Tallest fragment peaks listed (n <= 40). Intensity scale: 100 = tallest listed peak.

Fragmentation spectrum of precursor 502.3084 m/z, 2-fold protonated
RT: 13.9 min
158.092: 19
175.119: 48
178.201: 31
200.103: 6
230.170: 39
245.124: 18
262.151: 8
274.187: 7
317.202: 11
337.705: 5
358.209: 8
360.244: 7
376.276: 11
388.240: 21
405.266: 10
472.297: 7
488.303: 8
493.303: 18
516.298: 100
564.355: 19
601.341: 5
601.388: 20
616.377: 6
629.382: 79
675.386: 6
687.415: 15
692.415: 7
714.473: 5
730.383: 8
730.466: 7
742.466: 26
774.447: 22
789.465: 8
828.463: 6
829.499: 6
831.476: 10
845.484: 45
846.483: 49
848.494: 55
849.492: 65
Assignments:
mz,ion
158.09,y1-17
175.12,y1
200.10,internal AQ
230.17,tag ion
245.12,y2-17
262.15,y2
317.20,b1
358.21,y3-17
360.24,a2
388.24,b2
488.30,a3
493.30,prec-18^2
516.30,b3
601.39,a4
616.38,y5
629.38,b4
687.42,y6
714.47,a5
742.47,b5
829.50,b6
Putative IDs:
1. (+229.16)-SAQLLSR 0.98
Calculated mass: 1002.6025 Da; Bond coverage: 6 of 6; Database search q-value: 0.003

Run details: Biological source: Mus musculus. Experimental condition: run type: fraction series; material: liver; genotype: Hlcs floxed; time: 24 h fasted; tmt mix: eGFP-injected control and iCre-injected Hlcs liver knockout; fraction: 1. Enzymatic digestion was performed using trypsin. Data were collected with HCD fragmentation on Orbitrap Fusion Lumos.